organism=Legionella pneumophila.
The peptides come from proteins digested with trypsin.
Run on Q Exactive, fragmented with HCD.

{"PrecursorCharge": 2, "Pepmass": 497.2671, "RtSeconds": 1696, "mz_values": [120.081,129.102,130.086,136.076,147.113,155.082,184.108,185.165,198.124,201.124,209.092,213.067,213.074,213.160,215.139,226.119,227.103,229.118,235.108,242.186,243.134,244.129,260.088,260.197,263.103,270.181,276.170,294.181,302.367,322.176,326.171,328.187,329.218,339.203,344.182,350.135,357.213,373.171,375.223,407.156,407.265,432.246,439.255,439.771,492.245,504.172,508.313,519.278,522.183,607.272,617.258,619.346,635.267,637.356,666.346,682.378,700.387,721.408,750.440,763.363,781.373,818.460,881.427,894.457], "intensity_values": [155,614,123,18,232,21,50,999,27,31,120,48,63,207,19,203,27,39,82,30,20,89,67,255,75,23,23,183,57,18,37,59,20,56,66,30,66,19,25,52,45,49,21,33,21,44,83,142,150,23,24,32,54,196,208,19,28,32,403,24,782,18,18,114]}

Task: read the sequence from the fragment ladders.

The precursor appears at m/z 497.2671 with charge 2+; its neutral mass is 992.520 Da.

y ladder (C-terminus first), start = water + proton (19.018):
y1 147.113: +128.095 = K
y2 260.197: +113.084 = L/I
y3 375.223: +115.026 = D
y4 432.246: +57.023 = G
y5 519.278: +87.032 = S
y6 666.346: +147.068 = F
y7 781.373: +115.027 = D
y8 894.457: +113.084 = L/I
Step from the final y ion to the whole peptide (MH+): 99.07 = V

Beginning at a proton (1.007), read the b ions from the N-terminus:
b2 213.160: +212.153 = a gap that could be L/I + V
b3 328.187: +115.027 = D

The assignment is VIDFSGDIK, and calculation gives its mass as 992.518 Da. Caveat: nothing in these steps tells L from I.

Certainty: 0.99
Peak identities:
- y1, 147.113
- y2, 260.197
- y3, 375.223
- y4, 432.246
- y5, 519.278
- y6, 666.346
- y7, 781.373
- y8, 894.457
- b2, 213.160
- b3, 328.187
- y1-H2O, 129.102
- y1-NH3, 130.086
- y2-H2O, 242.186
- y3-H2O, 357.213
- y7-H2O, 763.363
- a2, 185.165
- internal ID-CO, 201.124
- internal ID, 229.118
- internal FS, 235.108
- internal SGD, 260.088
- internal DF, 263.103
- internal DFS, 350.135
- internal SGDI, 373.171
- internal DFSG, 407.156
- imm. F, 120.081